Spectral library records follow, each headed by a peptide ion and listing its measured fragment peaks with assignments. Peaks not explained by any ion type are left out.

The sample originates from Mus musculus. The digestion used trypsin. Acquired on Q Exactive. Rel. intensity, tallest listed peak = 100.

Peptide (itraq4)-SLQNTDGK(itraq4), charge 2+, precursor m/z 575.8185
348.236(100) [y2]
291.215(62) [y1]
145.108(45) [whole tag]
232.141(30) [b1]
345.225(27) [b2]
678.355(19) [y5]
463.264(15) [y3]
564.313(14) [y4]
789.388(14) [y6-NH3]
473.284(12) [b3]
919.497(11) [y7]
204.146(11) [a1]
317.231(9) [a2]
567.304(8) [prec-NH3++]
587.327(8) [b4]
803.405(8) [b6]
661.330(6) [y5-NH3]
445.289(5) [a3]
327.216(4) [b2-H2O]
660.343(4) [y5-H2O]
546.302(4) [y4-H2O]
806.405(4) [y6]
Assignment confidence: 0.99

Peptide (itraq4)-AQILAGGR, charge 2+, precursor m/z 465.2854
175.119(100) [y1]
145.108(59) [whole tag]
344.205(47) [b2]
473.283(45) [y5]
714.426(41) [y7]
158.092(40) [y1-NH3]
586.368(35) [y6]
457.289(33) [b3]
360.199(30) [y4]
272.135(24) [y3-NH3]
188.152(24) [a1]
216.145(20) [b1]
343.173(19) [y4-NH3]
697.401(16) [y7-NH3]
570.375(13) [b4]
215.114(12) [y2-NH3]
289.161(11) [y3]
112.087(10) [R-NH3 immonium]
242.150(9) [int(LAG)]
429.294(9) [a3]
456.256(9) [y5-NH3]
426.271(7) [int(QILA)]
232.141(6) [y2]
Assignment confidence: 0.99

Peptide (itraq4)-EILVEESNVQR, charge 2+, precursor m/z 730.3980
274.152(100) [b1]
387.236(66) [b2]
960.474(66) [y8]
1073.558(62) [y9]
861.406(52) [y7]
175.119(51) [y1]
500.320(47) [b3]
246.157(43) [a1]
1186.642(40) [y10]
603.321(31) [y5]
732.364(30) [y6]
145.109(23) [whole tag]
286.151(17) [y2-NH3]
472.325(14) [a3]
359.241(14) [a2]
599.389(13) [b4]
303.177(8) [y2]
843.393(7) [y7-H2O]
158.093(7) [y1-NH3]
728.429(7) [b5]
402.245(6) [y3]
499.263(6) [y4-NH3]
516.291(6) [y4]
202.082(5) [int(SN)]
857.473(5) [b6]
259.092(5) [int(EE)]
714.354(5) [y6-H2O]
229.118(5) [int(VE)]
385.220(4) [y3-NH3]
721.393(4) [prec-H2O++]
844.386(4) [y7-NH3]
301.150(4) [int(SNV)]
346.124(3) [int(EES)]
228.133(3) [int(VQ)]
1056.534(3) [y9-NH3]
460.165(3) [int(EESN)]
342.202(3) [int(LVE)]
227.175(3) [int(IL)]
430.193(3) [int(ESNV)]
112.087(3) [R-NH3 immonium]
Assignment confidence: 0.99

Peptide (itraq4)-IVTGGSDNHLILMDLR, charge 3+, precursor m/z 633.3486
288.203(100) [y2]
110.071(56) [H immonium]
760.439(39) [y6]
888.455(33) [b8]
145.108(28) [whole tag]
873.524(26) [y7]
175.119(23) [y1]
513.261(21) [b9++]
647.355(20) [y5]
258.193(20) [b1]
774.413(18) [b7]
357.262(11) [b2]
230.198(10) [a1]
271.177(8) [y2-NH3]
458.310(6) [b3]
534.270(6) [y4]
569.804(6) [b10++]
572.353(6) [b5]
504.749(6) [b9-NH3++]
158.093(5) [y1-NH3]
252.109(5) [int(NH)]
360.158(5) [int(LMD)]
227.176(5) [int(LI)]
440.299(5) [b3-H2O]
515.332(4) [b4]
199.181(4) [int(LI-CO)]
860.461(4) [a8]
251.150(4) [int(HL)]
403.229(4) [y3]
659.386(4) [b6]
223.155(3) [int(HL-CO)]
386.203(3) [y3-NH3]
224.114(3) [int(NH-CO)]
473.244(3) [int(ILMD)]
201.124(3) [int(VT)]
Assignment confidence: 0.99